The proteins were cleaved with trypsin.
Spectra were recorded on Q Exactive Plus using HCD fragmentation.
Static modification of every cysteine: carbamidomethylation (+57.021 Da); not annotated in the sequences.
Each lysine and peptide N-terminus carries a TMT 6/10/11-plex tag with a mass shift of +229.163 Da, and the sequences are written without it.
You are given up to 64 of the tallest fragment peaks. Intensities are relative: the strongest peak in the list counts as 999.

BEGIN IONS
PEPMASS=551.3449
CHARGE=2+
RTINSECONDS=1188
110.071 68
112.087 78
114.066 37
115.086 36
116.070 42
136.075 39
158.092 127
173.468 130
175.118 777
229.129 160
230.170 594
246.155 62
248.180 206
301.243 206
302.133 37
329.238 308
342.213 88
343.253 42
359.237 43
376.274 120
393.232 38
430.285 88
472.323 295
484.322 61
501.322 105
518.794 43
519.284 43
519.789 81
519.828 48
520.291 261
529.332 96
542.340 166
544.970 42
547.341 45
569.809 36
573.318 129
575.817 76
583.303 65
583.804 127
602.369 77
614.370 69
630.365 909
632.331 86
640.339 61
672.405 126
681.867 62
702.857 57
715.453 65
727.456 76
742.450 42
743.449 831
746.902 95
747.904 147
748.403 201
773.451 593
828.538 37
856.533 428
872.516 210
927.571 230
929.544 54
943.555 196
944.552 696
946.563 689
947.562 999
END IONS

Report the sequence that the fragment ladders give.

The precursor sits at m/z 551.3449 with charge 2+, so the neutral mass is 1100.675 Da.

Stepping through the y ions from the C-terminus, beginning from water plus a proton (19.018):
y1 175.118: +156.100 = R
y2 246.155: +71.037 = A
y3 359.237: +113.082 = L/I
y4 472.323: +113.086 = L/I
y6 672.405: +200.082 = a mass that would fit A + E
y7 773.451: +101.046 = T
From the last y ion up to MH+: 328.23 = V with the terminal +229.16

Series: b; read from: N-terminus; start: a proton (1.007):
b1 329.238: +328.231 = V with the terminal +229.16
b2 430.285: +101.047 = T
b3 501.322: +71.037 = A
b4 630.365: +129.043 = E
b5 743.449: +113.084 = L/I
b6 856.533: +113.084 = L/I
b7 927.571: +71.038 = A
Delta (MH+ - H2O - last b): 156.10 = R

So the match is VTAEILAR, and its mass works out to 1100.676 Da. These steps cannot tell L from I.

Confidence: confident
Peaks accounted for: {"y_1": 175.118, "y_2": 246.155, "y_3": 359.237, "y_4": 472.323, "y_6": 672.405, "y_7": 773.451, "b_1": 329.238, "b_2": 430.285, "b_3": 501.322, "b_4": 630.365, "b_5": 743.449, "b_6": 856.533, "b_7": 927.571, "y_1-NH3": 158.092, "y_2-NH3": 229.129, "y_3-NH3": 342.213, "a_1": 301.243, "a_4": 602.369, "a_5": 715.453, "a_6": 828.538, "parent-H2O++": 542.340, "internal TAE": 302.133, "imm. R-NH3": 112.087, "intact tag": 230.170}